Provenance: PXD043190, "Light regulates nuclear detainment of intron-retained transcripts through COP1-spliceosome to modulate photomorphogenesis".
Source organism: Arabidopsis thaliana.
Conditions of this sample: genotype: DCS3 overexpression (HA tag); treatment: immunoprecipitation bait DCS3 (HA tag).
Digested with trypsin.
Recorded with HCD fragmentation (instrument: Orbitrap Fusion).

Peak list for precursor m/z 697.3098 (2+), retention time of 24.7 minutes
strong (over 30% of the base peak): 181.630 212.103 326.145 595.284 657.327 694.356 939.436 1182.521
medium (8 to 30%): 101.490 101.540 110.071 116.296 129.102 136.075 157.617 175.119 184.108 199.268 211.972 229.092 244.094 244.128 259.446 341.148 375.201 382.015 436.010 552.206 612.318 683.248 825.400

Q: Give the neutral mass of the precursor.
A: The calculation (m/z − 1.00728) × 2 returns 1392.605 Da.

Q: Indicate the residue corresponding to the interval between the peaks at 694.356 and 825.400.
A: Observed 131.044, residue mass 131.040, matched to methionine (M).

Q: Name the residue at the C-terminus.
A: Lysine (K)

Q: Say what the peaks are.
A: 375.201 is y3 +NNK; 595.284 is y5 +GY; 694.356 is y6 +V; 825.400 is y7 +M; 939.436 is y8 +N; 1182.521 is y10 +NE; 212.103 is b2 +PN; 326.145 is b3 +N; 129.102 is y1-H2O; 244.128 is y2-NH3; 552.206 is b5-NH3; 683.248 is b6-NH3; 184.108 is a2; 229.092 is int(NN); 244.094 is int(NE); 136.075 is Imm-Y

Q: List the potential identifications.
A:
* PNNENMVGYNNK: high, 99%